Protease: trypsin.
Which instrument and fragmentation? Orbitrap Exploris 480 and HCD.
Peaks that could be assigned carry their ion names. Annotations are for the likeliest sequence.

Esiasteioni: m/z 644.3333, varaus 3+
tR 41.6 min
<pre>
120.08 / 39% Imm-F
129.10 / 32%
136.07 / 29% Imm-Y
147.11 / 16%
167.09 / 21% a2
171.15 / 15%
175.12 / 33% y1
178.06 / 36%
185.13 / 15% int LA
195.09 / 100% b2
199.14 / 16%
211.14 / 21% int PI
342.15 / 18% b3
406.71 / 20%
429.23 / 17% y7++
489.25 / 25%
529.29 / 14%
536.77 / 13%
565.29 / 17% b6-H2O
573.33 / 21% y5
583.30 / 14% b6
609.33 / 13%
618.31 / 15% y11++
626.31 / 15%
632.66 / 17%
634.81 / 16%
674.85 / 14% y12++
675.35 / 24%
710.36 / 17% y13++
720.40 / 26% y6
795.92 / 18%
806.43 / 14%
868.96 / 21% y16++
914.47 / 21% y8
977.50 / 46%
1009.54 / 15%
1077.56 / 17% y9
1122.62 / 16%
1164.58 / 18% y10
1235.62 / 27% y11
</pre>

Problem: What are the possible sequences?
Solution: GHFGLALASYGHFTSPIR [0.99]

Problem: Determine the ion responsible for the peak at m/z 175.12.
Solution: The peak at m/z 175.12 is the ion y1, which here means the last residue (R), charge 1+.

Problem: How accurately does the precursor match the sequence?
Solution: The error is -3.6 ppm relative to the theoretical m/z of 644.3356.

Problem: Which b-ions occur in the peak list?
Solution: b2, b3 and b6.

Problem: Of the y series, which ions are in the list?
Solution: y1, y5, y6, y7, y8, y9, y10, y11, y12, y13 and y16.